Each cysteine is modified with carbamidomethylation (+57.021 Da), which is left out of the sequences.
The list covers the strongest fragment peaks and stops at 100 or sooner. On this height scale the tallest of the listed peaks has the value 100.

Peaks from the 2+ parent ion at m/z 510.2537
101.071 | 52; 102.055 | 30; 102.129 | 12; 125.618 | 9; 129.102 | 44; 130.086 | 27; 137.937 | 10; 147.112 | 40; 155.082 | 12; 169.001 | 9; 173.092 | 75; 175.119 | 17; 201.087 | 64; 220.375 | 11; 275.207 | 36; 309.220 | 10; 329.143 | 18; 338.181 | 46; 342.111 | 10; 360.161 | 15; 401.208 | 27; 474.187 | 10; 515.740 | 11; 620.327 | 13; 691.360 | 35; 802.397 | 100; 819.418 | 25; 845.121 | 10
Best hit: AEQAETDKK
ID confidence: 99%
Error: -0.3 ppm | Source protein: Tropomyosin alpha-1 chain (tpma, P13104) | Organism: Danio rerio | Observed mass: 1018.493 Da
Explained peaks: 101.071 is imm(Q), 102.055 is imm(E), 129.102 is y1-18, 130.086 is y1-17, 147.112 is y1, 173.092 is a2, 201.087 is b2, 275.207 is y2, 329.143 is b3, 401.208 is y7-18(2+), 620.327 is y5, 691.360 is y6, 802.397 is y7-17, 819.418 is y7

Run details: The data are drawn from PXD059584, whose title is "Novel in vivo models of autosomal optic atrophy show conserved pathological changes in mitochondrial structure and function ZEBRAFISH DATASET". The sample analysed here came from Danio rerio. Experimental condition: material: larval heads. Protease used: trypsin. MS used: Q Exactive. Processing: isotope clusters collapsed and converted to charge 1; other peaks left as measured.